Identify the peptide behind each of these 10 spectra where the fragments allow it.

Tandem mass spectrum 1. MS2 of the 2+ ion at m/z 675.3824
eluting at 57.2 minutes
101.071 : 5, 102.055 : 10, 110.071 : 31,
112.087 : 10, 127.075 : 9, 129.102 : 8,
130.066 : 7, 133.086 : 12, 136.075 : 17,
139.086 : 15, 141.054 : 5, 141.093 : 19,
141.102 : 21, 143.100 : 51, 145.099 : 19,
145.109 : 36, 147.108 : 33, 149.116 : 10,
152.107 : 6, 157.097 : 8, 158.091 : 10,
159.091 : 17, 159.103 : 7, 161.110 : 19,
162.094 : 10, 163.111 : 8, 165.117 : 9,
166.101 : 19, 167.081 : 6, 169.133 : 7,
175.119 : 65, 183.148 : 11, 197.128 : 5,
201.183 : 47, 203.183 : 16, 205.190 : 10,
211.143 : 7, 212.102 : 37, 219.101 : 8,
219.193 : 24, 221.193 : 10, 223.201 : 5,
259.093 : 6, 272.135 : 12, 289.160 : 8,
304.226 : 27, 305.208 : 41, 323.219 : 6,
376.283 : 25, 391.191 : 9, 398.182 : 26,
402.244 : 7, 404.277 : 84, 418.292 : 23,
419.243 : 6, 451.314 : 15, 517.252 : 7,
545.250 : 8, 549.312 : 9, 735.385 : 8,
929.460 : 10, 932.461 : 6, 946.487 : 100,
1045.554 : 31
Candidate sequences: {"(itraq8)-VPNWFLNR": "99%"}
Elemental formula: C57[13C]7H96N17[15N]O14
Stretches of unproven order: P2-N3
Peak annotations: imm R-NH3 (112.09), y1-NH3 (158.09), imm W (159.09), y1 (175.12), y2-NH3 (272.14), y2 (289.16), a1 (376.28), internal PNW (398.18), y3 (402.24), b1 (404.28), internal PNWF (545.25), y4 (549.31), y5 (735.39), y7-NH3 (929.46), y7 (946.49)

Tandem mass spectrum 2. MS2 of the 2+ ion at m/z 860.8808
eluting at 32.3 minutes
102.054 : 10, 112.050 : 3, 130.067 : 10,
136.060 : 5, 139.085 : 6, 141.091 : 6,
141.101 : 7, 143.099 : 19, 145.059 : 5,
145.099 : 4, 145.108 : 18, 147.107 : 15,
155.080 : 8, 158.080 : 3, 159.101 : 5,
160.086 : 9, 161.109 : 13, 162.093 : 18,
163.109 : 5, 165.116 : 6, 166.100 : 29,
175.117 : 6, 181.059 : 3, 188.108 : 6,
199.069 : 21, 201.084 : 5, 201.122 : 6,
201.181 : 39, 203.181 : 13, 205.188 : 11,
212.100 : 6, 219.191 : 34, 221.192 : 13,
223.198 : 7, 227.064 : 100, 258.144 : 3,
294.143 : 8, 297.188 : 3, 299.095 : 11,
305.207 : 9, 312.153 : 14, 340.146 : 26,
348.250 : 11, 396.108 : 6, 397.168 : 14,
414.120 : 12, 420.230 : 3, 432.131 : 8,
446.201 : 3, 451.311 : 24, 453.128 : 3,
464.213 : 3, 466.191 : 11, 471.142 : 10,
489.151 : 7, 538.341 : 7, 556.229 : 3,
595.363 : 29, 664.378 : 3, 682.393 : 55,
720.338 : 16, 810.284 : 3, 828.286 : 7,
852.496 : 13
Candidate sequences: {"(ac)-S(ph)DLGSGDDGISGSK(itraq8)": "98%"}
Elemental formula: C59[13C]7H110N18[15N]O32P
Organism: Drosophila melanogaster
Stretches of unproven order: S1-D8, G9-I10
Peak annotations: b2-H3PO4 (227.06), whole tag (305.21), b3-H3PO4 (340.15), b4-H3PO4 (397.17), y1 (451.31), y2 (538.34), y3 (595.36), y4-H2O (664.38), y4 (682.39), b9-H3PO4 (828.29), y6 (852.50)

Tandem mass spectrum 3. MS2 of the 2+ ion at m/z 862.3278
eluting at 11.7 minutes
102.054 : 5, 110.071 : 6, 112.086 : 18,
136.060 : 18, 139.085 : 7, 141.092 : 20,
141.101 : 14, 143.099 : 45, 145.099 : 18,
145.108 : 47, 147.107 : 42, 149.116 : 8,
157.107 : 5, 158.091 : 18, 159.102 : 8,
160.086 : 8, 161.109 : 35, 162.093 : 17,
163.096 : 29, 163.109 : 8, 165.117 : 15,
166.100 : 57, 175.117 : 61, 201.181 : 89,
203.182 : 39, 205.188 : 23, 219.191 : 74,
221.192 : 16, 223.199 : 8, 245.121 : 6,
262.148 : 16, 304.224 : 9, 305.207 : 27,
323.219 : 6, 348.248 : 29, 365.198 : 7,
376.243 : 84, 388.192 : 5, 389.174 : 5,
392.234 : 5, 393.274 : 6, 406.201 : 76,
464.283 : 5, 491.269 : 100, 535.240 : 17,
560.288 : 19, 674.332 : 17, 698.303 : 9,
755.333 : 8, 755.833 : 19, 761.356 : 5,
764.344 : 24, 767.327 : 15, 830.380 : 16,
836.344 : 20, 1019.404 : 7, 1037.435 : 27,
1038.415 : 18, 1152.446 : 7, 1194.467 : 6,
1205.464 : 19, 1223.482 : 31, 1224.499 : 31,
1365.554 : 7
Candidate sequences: {"(itraq8)-ADS(ph)NSS(ph)YEGSSR": "85%", "(itraq8)-ADSNS(ph)S(ph)YEGSSR": "10%"}
Elemental formula: C55[13C]7H100N19[15N]O33P2
Organism: Drosophila melanogaster
Stretches of unproven order: S3-S6, G9-S10
Peak annotations under the best match: imm E (102.05), imm R-NH3 (112.09), y1-H2O (157.11), y1-NH3 (158.09), y1 (175.12), y2-NH3 (245.12), y2 (262.15), whole tag (305.21), a1 (348.25), b1 (376.24), y4-H2O (388.19), y4-NH3 (389.17), y4 (406.20), b2 (491.27), y5 (535.24), b3-H3PO4 (560.29), b4-H3PO4 (674.33), y6 (698.30), b5-H3PO4 (761.36), y7-H3PO4 (767.33)

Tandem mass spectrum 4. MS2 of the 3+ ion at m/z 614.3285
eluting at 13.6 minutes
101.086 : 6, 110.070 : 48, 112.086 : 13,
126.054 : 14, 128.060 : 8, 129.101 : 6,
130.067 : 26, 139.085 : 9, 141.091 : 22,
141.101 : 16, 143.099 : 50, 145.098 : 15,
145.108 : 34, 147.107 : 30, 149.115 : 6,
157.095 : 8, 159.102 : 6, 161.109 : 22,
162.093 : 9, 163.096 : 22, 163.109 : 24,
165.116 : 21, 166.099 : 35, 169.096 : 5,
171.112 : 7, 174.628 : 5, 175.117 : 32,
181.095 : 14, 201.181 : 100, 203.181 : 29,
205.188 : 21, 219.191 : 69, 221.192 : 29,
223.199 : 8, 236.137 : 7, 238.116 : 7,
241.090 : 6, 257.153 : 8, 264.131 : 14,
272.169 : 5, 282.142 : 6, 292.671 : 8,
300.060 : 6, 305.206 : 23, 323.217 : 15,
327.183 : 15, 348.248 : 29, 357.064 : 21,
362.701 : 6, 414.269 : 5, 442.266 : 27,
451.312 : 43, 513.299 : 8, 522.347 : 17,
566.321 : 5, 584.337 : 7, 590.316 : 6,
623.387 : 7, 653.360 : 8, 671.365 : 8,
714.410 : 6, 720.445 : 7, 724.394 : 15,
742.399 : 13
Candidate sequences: {"(itraq8)-HAAS(ph)APTTPTAK(itraq8)": "45%", "(itraq8)-HAASAPTT(ph)PTAK(itraq8)": "45%", "(itraq8)-HAASAPT(ph)TPTAK(itraq8)": "10%"}
Organism: Drosophila melanogaster
Peak annotations under the best match: imm H (110.07), b2++ (257.15), b3++ (292.67), whole tag (305.21), b4-H3PO4++ (327.18), b5-H3PO4++ (362.70), a1 (414.27), b1 (442.27), y1 (451.31), b2 (513.30), y2 (522.35), b3-H2O (566.32), b3 (584.34), b4-H3PO4 (653.36), y4 (720.45), b5-H3PO4 (724.39)

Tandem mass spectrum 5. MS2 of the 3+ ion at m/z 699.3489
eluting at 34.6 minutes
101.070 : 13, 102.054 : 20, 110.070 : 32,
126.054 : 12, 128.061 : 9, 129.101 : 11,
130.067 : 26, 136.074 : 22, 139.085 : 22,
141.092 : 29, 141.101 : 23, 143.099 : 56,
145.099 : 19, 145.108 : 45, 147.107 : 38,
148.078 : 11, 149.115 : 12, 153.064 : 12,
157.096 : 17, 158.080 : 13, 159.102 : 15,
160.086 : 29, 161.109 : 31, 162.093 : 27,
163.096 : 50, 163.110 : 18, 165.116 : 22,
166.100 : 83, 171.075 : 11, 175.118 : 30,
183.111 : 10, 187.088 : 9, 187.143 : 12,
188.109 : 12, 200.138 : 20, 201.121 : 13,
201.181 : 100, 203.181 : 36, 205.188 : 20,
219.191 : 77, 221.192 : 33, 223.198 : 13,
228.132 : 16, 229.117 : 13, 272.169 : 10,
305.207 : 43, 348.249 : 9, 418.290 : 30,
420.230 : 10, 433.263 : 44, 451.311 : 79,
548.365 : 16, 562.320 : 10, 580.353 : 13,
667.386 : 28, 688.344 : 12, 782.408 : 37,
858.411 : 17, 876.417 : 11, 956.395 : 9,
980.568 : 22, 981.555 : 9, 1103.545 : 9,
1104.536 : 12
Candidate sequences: {"(itraq8)-QES(ph)GSTLNIDSEK(itraq8)": "85%", "(itraq8)-QESGS(ph)TLNIDSEK(itraq8)": "10%"}
Elemental formula: C70[13C]14H143N22[15N]2O35P
Organism: Drosophila melanogaster
Stretches of unproven order: E2-I9
Peak annotations under the best match: imm Q (101.07), imm E (102.05), whole tag (305.21), b1 (433.26), y1 (451.31), y2 (580.35), y3 (667.39), b4-H3PO4 (688.34), y4 (782.41), b6-H3PO4 (876.42), b6-H2O (956.40), b8-H3PO4 (1103.55)

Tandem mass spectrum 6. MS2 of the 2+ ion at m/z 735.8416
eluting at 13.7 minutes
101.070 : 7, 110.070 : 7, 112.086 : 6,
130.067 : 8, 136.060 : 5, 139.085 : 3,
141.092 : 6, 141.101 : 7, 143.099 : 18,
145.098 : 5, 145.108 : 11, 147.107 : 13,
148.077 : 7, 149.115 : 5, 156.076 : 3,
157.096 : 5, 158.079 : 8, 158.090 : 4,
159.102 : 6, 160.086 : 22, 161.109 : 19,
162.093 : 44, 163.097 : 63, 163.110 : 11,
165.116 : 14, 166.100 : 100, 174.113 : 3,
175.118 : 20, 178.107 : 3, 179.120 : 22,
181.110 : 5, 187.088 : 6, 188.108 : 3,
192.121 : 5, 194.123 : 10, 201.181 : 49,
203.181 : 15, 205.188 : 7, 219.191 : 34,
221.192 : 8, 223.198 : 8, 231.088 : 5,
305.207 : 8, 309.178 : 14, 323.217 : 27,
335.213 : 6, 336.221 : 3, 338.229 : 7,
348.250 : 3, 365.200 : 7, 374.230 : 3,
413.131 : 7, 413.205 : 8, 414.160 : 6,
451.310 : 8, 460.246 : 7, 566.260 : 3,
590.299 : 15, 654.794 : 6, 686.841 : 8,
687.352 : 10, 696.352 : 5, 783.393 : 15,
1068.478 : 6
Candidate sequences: {"(itraq8)-SES(ph)PPETPSR": "75%", "(itraq8)-S(ph)ESPPETPSR": "15%"}
Organism: Drosophila melanogaster
Peak annotations under the best match: imm R-NH3 (112.09), y1-NH3 (158.09), y1 (175.12), y4 (460.25), b3-H3PO4 (590.30), precursor-H3PO4++ (686.84), b4-H3PO4 (687.35), y7 (783.39)

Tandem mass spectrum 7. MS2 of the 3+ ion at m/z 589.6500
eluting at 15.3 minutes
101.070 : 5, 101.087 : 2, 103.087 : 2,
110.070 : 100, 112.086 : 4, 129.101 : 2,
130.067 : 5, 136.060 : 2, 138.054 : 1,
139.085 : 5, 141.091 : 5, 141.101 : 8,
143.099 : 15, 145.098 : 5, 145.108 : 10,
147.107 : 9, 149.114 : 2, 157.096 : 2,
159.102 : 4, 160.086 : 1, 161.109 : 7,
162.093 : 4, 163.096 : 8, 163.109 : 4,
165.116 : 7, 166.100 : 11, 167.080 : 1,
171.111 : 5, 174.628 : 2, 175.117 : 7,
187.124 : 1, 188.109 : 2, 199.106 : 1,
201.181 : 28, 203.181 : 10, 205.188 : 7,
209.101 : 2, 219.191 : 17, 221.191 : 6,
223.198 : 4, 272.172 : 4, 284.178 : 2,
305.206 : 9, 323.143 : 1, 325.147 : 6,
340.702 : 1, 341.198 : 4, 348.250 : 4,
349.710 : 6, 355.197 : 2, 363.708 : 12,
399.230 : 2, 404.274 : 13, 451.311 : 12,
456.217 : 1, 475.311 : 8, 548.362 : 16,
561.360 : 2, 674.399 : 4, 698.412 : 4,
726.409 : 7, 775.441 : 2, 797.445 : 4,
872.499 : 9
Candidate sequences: {"(itraq8)-VANHAPTGS(ph)PK(itraq8)": "95%"}
Elemental formula: C60[13C]14H124N21[15N]2O24P
Organism: Drosophila melanogaster
Stretches of unproven order: N3-H4, P6-S9
Peak annotations: imm H (110.07), internal PT-CO (171.11), internal PT (199.11), internal HA (209.10), whole tag (305.21), internal ANH (323.14), b4-NH3++ (355.20), b4++ (363.71), b5++ (399.23), b1 (404.27), y1 (451.31), b2 (475.31), y2 (548.36), a3 (561.36), y4-H3PO4 (674.40), a4 (698.41), b4 (726.41), b5 (797.45), y6-H3PO4 (872.50)

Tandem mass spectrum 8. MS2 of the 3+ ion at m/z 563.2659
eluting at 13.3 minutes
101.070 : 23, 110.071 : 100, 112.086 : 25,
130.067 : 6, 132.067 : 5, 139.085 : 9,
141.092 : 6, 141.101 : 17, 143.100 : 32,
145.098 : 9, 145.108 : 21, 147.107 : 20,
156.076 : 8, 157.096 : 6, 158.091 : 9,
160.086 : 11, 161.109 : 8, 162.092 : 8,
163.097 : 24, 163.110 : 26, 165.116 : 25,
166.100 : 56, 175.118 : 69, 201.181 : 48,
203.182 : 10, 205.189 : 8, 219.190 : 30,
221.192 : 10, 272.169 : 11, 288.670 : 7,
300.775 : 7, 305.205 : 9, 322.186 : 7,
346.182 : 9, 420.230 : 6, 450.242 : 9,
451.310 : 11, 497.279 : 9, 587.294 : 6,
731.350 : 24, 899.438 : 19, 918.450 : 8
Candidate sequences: {"(itraq8)-RDDS(ph)VGSHQFR": "95%"}
Elemental formula: C60[13C]7H107N23[15N]O25P
Organism: Drosophila melanogaster
Stretches of unproven order: R1-D2, S4-V5, G6-S7
Peak annotations: imm Q (101.07), imm H (110.07), imm R-NH3 (112.09), y1-NH3 (158.09), y1 (175.12), b2++ (288.67), y2 (322.19), b3++ (346.18), y3 (450.24), y4 (587.29), y6 (731.35), y8-H3PO4 (899.44)

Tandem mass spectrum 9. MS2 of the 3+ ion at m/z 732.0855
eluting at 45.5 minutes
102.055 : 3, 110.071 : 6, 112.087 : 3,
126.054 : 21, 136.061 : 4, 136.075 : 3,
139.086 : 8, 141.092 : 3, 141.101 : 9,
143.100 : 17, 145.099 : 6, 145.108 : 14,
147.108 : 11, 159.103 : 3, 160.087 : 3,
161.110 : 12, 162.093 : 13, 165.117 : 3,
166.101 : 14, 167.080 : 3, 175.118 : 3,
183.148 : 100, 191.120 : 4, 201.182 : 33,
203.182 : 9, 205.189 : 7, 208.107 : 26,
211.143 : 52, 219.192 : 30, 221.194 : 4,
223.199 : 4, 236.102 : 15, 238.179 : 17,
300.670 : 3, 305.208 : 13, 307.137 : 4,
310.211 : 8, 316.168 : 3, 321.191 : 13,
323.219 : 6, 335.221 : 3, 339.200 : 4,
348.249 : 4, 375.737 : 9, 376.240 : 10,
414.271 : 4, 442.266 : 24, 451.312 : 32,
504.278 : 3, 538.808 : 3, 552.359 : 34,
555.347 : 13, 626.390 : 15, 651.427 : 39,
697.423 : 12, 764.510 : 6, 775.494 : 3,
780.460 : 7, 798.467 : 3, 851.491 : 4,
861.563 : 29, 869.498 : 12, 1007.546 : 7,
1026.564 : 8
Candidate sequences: {"(itraq8)-HLAATASS(ph)PIPIVTK(itraq8)": "75%", "(itraq8)-HLAATAS(ph)SPIPIVTK(itraq8)": "25%"}
Organism: Drosophila melanogaster
Peak annotations under the best match: imm H (110.07), whole tag (305.21), internal PIV (310.21), a1 (414.27), b1 (442.27), y1 (451.31), y2 (552.36), b2 (555.35), b3 (626.39), y3 (651.43), b4 (697.42), y4 (764.51), b5-H2O (780.46), b5 (798.47), b6-H2O (851.49), y5 (861.56), b6 (869.50)

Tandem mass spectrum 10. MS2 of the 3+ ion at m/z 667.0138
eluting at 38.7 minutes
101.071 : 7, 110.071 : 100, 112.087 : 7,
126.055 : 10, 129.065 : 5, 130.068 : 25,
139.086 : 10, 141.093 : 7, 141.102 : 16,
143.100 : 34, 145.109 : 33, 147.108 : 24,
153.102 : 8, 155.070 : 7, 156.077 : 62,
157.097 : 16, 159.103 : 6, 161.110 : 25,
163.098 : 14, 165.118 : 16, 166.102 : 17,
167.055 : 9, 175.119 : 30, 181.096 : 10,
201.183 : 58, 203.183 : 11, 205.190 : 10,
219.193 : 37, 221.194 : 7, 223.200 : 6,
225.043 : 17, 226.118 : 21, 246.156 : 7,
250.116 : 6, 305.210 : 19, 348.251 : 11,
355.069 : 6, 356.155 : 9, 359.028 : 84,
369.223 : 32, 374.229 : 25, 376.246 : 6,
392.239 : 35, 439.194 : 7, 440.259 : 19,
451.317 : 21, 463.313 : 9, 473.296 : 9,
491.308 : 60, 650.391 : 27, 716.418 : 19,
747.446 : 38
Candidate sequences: {"(itraq8)-SVPQPSGNT(ph)PPIAPPR": "60%", "(itraq8)-SVPQPS(ph)GNTPPIAPPR": "35%"}
Organism: Drosophila melanogaster
Peak annotations under the best match: imm Q (101.07), imm R-NH3 (112.09), y1 (175.12), whole tag (305.21), internal PSGN (356.16), y3 (369.22), y7++ (374.23), b1 (392.24), y4 (440.26), a2 (463.31), b2-H2O (473.30), b2 (491.31), y6 (650.39), b4 (716.42), y7 (747.45)

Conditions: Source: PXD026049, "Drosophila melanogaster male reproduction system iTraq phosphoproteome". Source organism: Drosophila melanogaster. Male reproductive systems (testis, accessory gland, ejaculatory duct and bulb) dissected; proteins extracted, digested, iTRAQ-labelled, phosphopeptides enriched with TiO2; LC-MS/MS on Q Exactive HF. Sample details: material: male reproductive system (testis, accessory gland, ejaculatory duct, ejaculatory bulb); extract: TiO2 phosphopeptide enrichment; mixed conditions: Wolbachia wMel-infected and uninfected males, 3 replicates each. For digestion, trypsin was used. MS2 spectra: HCD, acquired on Q Exactive HF.